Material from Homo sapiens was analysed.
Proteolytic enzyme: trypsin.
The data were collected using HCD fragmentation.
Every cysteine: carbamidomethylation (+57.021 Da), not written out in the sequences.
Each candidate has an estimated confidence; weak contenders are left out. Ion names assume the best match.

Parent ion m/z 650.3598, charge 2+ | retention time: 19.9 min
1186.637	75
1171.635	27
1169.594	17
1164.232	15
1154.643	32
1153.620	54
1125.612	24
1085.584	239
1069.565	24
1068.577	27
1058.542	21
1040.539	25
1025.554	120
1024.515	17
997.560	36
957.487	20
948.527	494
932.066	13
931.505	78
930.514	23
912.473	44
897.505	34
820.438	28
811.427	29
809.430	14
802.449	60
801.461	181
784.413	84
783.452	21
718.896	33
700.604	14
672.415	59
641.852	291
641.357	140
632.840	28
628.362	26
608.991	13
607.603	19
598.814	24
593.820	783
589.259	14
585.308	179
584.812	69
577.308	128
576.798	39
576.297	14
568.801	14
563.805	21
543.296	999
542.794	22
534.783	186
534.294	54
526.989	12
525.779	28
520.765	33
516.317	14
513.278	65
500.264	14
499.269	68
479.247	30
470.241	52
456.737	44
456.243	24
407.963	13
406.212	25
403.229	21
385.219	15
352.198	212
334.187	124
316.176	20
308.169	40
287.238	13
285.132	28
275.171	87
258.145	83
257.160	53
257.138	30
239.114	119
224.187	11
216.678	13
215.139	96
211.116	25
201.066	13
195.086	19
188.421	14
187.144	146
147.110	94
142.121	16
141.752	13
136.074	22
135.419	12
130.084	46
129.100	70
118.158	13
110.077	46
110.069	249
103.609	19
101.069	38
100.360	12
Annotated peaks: [(110.069, "imm H"), (130.084, "y1-NH3"), (147.110, "y1"), (187.144, "a2"), (215.139, "b2"), (239.114, "internal TH"), (257.160, "y2-H2O"), (258.145, "y2-NH3"), (275.171, "y2"), (334.187, "b3-H2O"), (352.198, "b3"), (385.219, "y3-H2O"), (403.229, "y3"), (499.269, "b4"), (513.278, "b8++"), (516.317, "y4"), (534.294, "y8-H2O++"), (534.783, "y8-NH3++"), (543.296, "y8++"), (568.801, "b9-NH3++"), (577.308, "b9++"), (584.812, "y9-H2O++"), (585.308, "y9-NH3++"), (593.820, "y9++"), (641.357, "precursor-H2O++"), (641.852, "precursor-NH3++"), (672.415, "y5"), (783.452, "y6-H2O"), (784.413, "b6"), (801.461, "y6"), (897.505, "b7"), (930.514, "y7-H2O"), (931.505, "y7-NH3"), (948.527, "y7"), (997.560, "a8"), (1025.554, "b8"), (1085.584, "y8"), (1125.612, "a9"), (1153.620, "b9"), (1169.594, "y9-NH3"), (1186.637, "y9")]
Peptide call: ITHFERLQQK
Confidence: almost certain
Competing matches: none found
Chemical formula: C58H94N18O16
Share of listed intensity explained: 80%
Backbone bonds with an ion: 9 of 9
Protein match: Magnesium-dependent phosphatase 1 (MDP1, Q86V88)
Protein positions: 101-110
Taxon: Homo sapiens